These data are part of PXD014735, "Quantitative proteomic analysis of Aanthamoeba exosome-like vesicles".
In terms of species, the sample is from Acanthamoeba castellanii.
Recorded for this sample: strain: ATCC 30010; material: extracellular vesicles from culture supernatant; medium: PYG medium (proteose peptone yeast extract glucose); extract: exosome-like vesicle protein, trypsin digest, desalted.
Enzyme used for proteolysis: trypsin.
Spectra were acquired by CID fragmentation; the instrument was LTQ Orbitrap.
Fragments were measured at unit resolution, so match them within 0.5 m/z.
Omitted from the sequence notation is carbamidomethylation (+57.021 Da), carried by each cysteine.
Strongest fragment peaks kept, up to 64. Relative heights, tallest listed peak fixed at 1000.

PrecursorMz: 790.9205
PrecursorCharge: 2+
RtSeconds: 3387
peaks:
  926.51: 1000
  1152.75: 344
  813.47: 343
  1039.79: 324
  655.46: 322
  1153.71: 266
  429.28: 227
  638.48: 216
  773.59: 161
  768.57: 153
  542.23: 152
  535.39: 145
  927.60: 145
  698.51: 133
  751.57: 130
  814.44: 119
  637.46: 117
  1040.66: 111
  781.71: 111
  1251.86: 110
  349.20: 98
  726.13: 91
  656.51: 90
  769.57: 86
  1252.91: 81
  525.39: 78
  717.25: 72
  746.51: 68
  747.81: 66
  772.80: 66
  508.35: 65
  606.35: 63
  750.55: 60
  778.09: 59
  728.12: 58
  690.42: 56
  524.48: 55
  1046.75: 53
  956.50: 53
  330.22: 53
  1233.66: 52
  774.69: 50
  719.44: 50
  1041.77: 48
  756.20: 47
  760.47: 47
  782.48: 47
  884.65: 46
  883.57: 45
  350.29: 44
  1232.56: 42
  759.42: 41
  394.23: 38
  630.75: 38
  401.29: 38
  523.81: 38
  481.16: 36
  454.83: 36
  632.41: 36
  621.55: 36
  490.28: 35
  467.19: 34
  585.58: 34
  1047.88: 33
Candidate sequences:
1. NSQVLIIDYWTTK | 0.99
Chemical formula: C73H113N17O22
Monoisotopic mass: 1579.8246 Da
Error: +1.2 ppm
Share of listed intensity explained: 74%
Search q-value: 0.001
Peptide ends: one end was not made by the enzyme
Order taken from the database: N1-S2, T11-K13
Peaks accounted for: 330.22 -> b3, 349.20 -> y3, 401.29 -> a4, 429.28 -> b4, 524.48 -> b5-H2O, 525.39 -> b5-NH3, 535.39 -> y4, 542.23 -> b5, 637.46 -> b6-H2O, 638.48 -> b6-NH3, 655.46 -> b6, 656.51 -> b6 13C, 690.42 -> y11++, 698.51 -> y5, 750.55 -> b7-H2O, 751.57 -> b7-NH3, 768.57 -> b7, 769.57 -> b7 13C, 813.47 -> y6, 814.44 -> y6 13C, 883.57 -> b8, 926.51 -> y7, 927.60 -> y7 13C, 1039.79 -> y8, 1040.66 -> y8 13C, 1046.75 -> b9, 1047.88 -> b9 13C, 1152.75 -> y9, 1153.71 -> y9 13C, 1251.86 -> y10, 1252.91 -> y10 13C